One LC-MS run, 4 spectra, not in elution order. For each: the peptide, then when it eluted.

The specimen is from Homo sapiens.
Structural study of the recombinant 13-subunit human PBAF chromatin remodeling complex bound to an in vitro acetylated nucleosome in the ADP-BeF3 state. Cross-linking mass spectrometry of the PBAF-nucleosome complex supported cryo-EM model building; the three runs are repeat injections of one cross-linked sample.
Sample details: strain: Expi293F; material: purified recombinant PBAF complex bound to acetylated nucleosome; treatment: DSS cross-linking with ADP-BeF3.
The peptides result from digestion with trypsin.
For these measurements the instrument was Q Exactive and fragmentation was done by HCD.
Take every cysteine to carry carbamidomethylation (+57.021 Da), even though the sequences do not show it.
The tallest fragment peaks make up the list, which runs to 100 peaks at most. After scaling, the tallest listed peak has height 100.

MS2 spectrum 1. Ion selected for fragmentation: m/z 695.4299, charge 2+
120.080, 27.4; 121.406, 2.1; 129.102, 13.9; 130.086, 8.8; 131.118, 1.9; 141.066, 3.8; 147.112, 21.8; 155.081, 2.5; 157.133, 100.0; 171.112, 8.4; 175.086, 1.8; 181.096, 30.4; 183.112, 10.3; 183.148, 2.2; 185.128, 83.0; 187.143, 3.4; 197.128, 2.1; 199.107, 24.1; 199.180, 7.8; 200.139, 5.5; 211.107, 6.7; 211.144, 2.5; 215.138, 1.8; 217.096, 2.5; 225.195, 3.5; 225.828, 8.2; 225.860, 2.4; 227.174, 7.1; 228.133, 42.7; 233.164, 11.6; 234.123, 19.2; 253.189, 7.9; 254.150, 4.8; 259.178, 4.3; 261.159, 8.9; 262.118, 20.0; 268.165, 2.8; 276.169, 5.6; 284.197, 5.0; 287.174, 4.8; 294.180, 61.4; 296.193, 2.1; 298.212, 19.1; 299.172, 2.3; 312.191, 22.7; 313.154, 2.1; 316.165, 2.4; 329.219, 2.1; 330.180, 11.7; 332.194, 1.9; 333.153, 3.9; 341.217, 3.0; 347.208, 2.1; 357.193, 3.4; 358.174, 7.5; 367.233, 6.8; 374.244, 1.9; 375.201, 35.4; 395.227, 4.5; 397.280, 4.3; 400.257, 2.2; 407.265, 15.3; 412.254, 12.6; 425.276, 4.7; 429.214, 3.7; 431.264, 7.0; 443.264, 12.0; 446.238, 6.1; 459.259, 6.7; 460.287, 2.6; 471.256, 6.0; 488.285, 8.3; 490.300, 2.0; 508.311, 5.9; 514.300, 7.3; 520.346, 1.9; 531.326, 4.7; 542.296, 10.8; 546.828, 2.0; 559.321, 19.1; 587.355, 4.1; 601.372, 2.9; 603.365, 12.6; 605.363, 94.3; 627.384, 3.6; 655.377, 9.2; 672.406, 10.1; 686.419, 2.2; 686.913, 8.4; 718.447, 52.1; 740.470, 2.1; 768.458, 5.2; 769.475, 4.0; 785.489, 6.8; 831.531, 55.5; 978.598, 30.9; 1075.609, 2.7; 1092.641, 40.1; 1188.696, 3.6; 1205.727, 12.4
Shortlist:
1. ALLNFLLPTIFK (prob. 0.90)
Peak assignments: 120.080 immonium F, 129.102 y1-H2O, 130.086 y1-NH3, 147.112 y1, 157.133 a2, 171.112 PT-CO internal, 181.096 PT-H2O internal, 183.148 LP-CO internal, 185.128 b2, 187.143 TI-CO internal, 197.128 TI-H2O internal, 199.107 PT internal, 199.180 LL-CO internal, 200.139 LN-CO internal, 211.144 LP internal, 215.138 TI internal, 227.174 LL internal, 228.133 LN internal, 233.164 FL-CO internal, 234.123 NF-CO internal, 261.159 FL internal, 262.118 NF internal, 276.169 y2-H2O, 294.180 y2, 298.212 b3, 312.191 LPT internal, 341.217 LLN internal, 374.244 FLL internal, 375.201 LNF internal, 395.227 b4-NH3, 407.265 y3, 412.254 b4, 425.276 LLPT internal, 459.259 PTIF internal, 488.285 LLNF internal, 490.300 y4-H2O, 508.311 y4, 531.326 a5, 542.296 b5-NH3, 546.828 y9++, 559.321 b5, 587.355 y5-H2O, 603.365 y10++, 605.363 y5, 655.377 b6-NH3, 672.406 b6, 686.419 precursor-H2O++, 686.913 precursor-NH3++, 718.447 y6, 768.458 b7-NH3, 785.489 b7, 831.531 y7, 978.598 y8, 1075.609 y9-NH3, 1092.641 y9, 1188.696 y10-NH3, 1205.727 y10
Recorded at 125.0 min

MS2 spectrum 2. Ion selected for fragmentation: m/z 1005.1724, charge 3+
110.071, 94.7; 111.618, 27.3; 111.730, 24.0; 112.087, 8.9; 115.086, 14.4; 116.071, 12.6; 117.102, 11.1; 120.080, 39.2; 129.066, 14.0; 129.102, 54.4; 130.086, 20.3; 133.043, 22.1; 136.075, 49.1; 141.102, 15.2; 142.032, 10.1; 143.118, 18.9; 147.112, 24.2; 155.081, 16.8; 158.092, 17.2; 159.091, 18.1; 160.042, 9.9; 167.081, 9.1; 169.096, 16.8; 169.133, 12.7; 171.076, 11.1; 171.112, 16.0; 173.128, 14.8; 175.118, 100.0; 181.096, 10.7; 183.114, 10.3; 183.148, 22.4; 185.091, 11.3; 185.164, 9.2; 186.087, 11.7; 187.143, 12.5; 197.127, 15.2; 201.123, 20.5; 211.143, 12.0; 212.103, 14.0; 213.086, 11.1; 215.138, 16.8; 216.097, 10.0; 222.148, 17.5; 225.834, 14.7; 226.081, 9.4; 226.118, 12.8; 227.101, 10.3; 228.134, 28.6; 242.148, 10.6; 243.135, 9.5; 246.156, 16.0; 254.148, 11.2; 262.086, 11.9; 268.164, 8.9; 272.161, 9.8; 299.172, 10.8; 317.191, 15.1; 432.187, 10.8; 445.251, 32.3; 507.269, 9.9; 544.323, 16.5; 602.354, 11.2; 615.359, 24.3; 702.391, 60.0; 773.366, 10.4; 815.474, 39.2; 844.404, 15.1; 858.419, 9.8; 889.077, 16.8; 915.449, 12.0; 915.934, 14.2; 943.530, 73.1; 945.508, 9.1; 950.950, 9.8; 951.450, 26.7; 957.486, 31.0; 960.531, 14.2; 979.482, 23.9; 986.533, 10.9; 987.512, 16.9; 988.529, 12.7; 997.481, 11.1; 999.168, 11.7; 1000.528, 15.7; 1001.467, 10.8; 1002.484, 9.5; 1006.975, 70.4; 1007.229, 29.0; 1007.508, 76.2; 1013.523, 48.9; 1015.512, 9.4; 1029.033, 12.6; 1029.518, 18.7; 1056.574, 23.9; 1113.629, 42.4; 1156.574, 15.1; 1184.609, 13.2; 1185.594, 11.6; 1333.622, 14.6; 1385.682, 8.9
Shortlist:
1. VQN(+0.98)TSLEAIVQNASSDNQGIQLSAVQAAR (prob. 0.90)
Peak assignments: 112.087 immonium R-NH3, 158.092 y1-NH3, 175.118 y1, 228.134 b2, 246.156 y2, 254.148 LSA-H2O internal, 272.161 LSA internal, 299.172 QGI internal, 317.191 y3, 445.251 y4, 544.323 y5, 615.359 y6, 702.391 y7, 773.366 b7, 815.474 y8, 844.404 b8, 915.449 y18++, 943.530 y9, 957.486 b9, 979.482 y19++, 999.168 precursor-H2O+++, 1029.033 y20++, 1056.574 b10, 1113.629 y11, 1184.609 b11, 1185.594 y23++
Recorded at 97.0 min

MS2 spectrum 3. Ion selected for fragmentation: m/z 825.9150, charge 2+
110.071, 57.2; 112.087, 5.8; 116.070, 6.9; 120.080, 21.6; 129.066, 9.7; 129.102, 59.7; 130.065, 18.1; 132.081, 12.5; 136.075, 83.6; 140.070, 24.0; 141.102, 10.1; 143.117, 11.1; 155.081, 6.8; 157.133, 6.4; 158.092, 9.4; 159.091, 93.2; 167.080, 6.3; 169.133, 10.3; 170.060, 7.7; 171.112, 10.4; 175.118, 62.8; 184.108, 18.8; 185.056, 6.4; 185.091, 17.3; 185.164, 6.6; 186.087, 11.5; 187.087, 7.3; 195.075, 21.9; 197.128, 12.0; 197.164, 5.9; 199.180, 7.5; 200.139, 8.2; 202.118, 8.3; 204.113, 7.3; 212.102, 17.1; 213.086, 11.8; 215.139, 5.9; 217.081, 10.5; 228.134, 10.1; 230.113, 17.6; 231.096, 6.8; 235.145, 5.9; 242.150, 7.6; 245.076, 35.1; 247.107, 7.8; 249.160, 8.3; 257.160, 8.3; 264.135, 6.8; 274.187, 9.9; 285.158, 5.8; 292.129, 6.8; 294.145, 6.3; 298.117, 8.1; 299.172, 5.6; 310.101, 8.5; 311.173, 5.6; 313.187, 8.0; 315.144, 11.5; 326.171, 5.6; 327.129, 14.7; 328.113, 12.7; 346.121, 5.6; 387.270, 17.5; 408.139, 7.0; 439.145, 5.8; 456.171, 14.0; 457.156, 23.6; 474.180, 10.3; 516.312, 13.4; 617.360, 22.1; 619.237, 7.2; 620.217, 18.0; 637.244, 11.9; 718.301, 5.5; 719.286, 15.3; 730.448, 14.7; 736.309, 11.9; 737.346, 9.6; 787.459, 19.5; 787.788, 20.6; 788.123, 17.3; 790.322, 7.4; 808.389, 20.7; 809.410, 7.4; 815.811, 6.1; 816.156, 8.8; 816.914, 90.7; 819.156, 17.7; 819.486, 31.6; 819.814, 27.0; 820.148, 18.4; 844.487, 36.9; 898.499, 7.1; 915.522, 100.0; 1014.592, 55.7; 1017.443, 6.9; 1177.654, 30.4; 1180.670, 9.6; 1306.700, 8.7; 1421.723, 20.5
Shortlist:
1. QTDEYVANLTELVR (prob. 0.99)
Peak assignments: 112.087 immonium R-NH3, 136.075 immonium Y, 143.117 VA-CO internal, 158.092 y1-NH3, 171.112 VA internal, 175.118 y1, 186.087 AN internal, 197.128 LT-H2O internal, 200.139 NL-CO internal, 202.118 a2, 212.102 b2-H2O, 213.086 b2-NH3, 215.139 LT internal, 217.081 TD internal, 228.134 NL internal, 230.113 b2, 231.096 TE internal, 245.076 DE internal, 257.160 y2-NH3, 274.187 y2, 299.172 ANL internal, 327.129 b3-H2O, 328.113 b3-NH3, 346.121 TDE internal, 387.270 y3, 408.139 DEY internal, 456.171 b4-H2O, 457.156 b4-NH3, 474.180 b4, 516.312 y4, 617.360 y5, 619.237 b5-H2O, 620.217 b5-NH3, 637.244 b5, 718.301 b6-H2O, 719.286 b6-NH3, 730.448 y6, 736.309 b6, 790.322 b7-NH3, 816.914 precursor-H2O++, 844.487 y7, 898.499 y8-NH3, 915.522 y8, 1014.592 y9, 1017.443 b9-NH3, 1177.654 y10, 1306.700 y11, 1421.723 y12
Recorded at 123.3 min

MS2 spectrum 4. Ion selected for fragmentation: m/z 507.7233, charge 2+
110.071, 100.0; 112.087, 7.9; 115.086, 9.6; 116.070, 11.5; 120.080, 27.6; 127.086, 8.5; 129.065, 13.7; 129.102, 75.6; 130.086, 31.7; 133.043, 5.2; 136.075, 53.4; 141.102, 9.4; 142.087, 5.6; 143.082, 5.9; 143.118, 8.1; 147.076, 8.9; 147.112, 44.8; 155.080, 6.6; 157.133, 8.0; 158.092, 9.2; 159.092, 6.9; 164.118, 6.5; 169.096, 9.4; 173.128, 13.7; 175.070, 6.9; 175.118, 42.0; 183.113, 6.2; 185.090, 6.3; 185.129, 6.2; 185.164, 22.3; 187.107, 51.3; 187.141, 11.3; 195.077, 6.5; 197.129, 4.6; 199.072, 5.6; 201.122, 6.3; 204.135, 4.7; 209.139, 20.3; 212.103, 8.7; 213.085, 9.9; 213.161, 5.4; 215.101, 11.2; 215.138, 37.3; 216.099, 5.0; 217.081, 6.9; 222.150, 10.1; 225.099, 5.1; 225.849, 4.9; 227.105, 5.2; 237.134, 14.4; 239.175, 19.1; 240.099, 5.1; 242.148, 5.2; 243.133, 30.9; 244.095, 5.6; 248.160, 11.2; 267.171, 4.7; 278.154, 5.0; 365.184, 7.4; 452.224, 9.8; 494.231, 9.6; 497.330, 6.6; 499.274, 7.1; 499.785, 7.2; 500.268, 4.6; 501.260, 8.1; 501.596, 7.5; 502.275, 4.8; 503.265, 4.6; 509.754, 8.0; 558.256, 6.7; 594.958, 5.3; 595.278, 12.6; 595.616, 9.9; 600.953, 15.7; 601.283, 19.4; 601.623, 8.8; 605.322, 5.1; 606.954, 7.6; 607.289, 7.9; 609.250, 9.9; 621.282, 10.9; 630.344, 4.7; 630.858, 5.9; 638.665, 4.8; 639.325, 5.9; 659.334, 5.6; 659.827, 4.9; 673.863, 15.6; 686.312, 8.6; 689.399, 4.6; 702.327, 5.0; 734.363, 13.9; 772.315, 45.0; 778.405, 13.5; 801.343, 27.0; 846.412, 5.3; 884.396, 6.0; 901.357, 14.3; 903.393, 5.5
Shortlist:
1. IEYN(+0.98)ESMK (prob. 0.99)
Peak assignments: 129.102 y1-H2O, 130.086 y1-NH3, 136.075 immonium Y, 147.112 y1, 215.138 a2, 243.133 b2, 278.154 y2, 365.184 y3, 494.231 y4, 609.250 y5, 772.315 y6, 901.357 y7
Recorded at 24.3 min